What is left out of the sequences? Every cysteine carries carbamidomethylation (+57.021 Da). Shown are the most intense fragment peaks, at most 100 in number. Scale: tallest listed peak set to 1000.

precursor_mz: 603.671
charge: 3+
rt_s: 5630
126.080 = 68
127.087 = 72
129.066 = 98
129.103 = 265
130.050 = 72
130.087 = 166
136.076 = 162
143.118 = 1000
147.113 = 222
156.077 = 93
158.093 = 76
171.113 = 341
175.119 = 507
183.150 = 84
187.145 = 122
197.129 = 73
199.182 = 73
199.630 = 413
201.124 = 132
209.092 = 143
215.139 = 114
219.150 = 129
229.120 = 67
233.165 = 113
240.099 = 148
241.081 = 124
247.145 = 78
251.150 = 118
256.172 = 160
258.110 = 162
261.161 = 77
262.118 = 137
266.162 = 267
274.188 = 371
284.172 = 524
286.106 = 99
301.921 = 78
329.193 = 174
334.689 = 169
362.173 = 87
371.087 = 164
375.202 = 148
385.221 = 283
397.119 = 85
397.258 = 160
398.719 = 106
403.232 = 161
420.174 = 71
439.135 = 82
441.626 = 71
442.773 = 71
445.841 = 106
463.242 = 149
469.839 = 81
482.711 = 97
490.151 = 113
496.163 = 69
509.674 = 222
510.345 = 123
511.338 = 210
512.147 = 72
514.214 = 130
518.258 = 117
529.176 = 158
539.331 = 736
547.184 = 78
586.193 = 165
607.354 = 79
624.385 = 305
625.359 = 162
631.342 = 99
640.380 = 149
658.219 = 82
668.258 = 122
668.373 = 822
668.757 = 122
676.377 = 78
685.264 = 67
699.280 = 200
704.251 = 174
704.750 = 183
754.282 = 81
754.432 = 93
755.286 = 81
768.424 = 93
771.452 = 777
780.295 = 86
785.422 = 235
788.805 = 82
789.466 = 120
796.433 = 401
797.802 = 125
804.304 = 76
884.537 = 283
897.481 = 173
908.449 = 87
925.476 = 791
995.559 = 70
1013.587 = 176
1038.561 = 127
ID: ARTPLEQEIFNLLHK
Assignment confidence: 0.99
Matched intensity: 43% | Precursor neutral mass: 1807.991 Da
Peak annotations:
147.113: y_1+
284.172: y_2+
397.258: y_3+
510.345: y_4+
624.385: y_5+
771.452: y_6+
884.537: y_7+
442.773: y_7++
1013.587: y_8+
329.193: b_3+
539.331: b_5+
668.373: b_6+
334.689: b_6++
796.433: b_7+
398.719: b_7++
925.476: b_8+
463.242: b_8++
1038.561: b_9+
129.103: y_1-H2O+
130.087: y_1-NH3+
266.162: y_2-H2O+
607.354: y_5-NH3+
754.432: y_6-NH3+
261.161: b_5-H2O++
908.449: b_8-NH3+
511.338: a_5+
640.380: a_6+
897.481: a_8+
375.202: int(IFN)

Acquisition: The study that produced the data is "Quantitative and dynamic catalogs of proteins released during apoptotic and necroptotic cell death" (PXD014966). In terms of species, the sample is from Homo sapiens. Recorded for this sample: treatment: vehicle (DMSO); time: 7 h; method: label-free. Cleaved with trypsin. Precursor fragmentation: HCD.